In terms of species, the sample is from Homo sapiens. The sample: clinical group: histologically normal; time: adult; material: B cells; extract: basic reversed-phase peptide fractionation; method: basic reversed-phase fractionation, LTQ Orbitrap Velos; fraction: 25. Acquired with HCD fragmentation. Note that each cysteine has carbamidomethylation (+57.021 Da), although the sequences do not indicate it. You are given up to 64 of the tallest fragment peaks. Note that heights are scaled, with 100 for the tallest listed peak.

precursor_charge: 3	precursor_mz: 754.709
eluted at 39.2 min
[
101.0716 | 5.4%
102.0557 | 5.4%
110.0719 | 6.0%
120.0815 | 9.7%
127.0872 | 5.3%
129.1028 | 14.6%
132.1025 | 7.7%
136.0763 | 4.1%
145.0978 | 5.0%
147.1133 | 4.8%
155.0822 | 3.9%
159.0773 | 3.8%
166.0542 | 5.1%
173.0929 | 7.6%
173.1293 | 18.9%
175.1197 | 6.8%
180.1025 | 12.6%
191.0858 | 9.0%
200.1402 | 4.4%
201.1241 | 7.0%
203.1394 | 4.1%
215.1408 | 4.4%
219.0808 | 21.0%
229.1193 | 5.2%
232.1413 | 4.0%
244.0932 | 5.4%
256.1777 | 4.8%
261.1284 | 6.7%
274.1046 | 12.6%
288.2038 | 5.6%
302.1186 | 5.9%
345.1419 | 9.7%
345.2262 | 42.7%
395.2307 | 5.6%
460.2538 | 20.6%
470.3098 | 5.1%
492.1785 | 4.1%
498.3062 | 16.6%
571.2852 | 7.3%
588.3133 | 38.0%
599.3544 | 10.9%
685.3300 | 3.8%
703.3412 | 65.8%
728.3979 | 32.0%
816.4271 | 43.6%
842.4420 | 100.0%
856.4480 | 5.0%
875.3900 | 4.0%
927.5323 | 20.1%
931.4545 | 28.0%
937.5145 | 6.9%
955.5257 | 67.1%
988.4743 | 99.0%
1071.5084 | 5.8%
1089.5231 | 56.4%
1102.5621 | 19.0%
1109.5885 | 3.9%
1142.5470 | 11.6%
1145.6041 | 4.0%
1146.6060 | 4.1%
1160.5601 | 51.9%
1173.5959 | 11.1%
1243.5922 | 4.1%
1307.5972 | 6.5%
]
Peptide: VREITENLM[Oxidation]ATGDLDQDGRI (almost certain)
Molecular formula: C92H156N28O36S; Monoisotopic mass: 2261.0958 Da; Matched intensity: 89%; Protein match: Plastin-2 (LCP1, P13796); Position in protein: 50-69; Protein's organism: Homo sapiens; Observed mass: 2261.105 Da
Ions assigned:
132.1025 y(1)
288.2038 y(2)
345.2262 y(3)
460.2538 y(4)
588.3133 y(5)
703.3412 y(6)
816.4271 y(7)
931.4545 y(8)
988.4743 y(9)
1089.5231 y(10)
1160.5601 y(11)
1307.5972 y(12)
256.1777 b(2)
498.3062 b(4)
599.3544 b(5)
728.3979 b(6)
842.4420 b(7)
955.5257 b(8)
1102.5621 b(9)
1173.5959 b(10)
571.2852 y(5)-NH3
685.3300 y(6)-H2O
1071.5084 y(10)-H2O
1142.5470 y(11)-H2O
1243.5922 y(12)-CH4SO
120.0815 b(2)-NH3^2
937.5145 b(8)-H2O
470.3098 a(4)
927.5323 a(8)
1145.6041 a(10)
145.0978 int AT-CO
155.0822 int AT-H2O
159.0773 int TG
173.0929 int AT
191.0858 int M[Oxidation]A-CO
201.1241 int DL-CO
215.1408 int IT
219.0808 int M[Oxidation]A
229.1193 int DL
244.0932 int EN
261.1284 int LM[Oxidation]
274.1046 int TGD
345.1419 int TEN
101.0716 immonium Q
102.0557 immonium E
1146.6060 a(10) M+1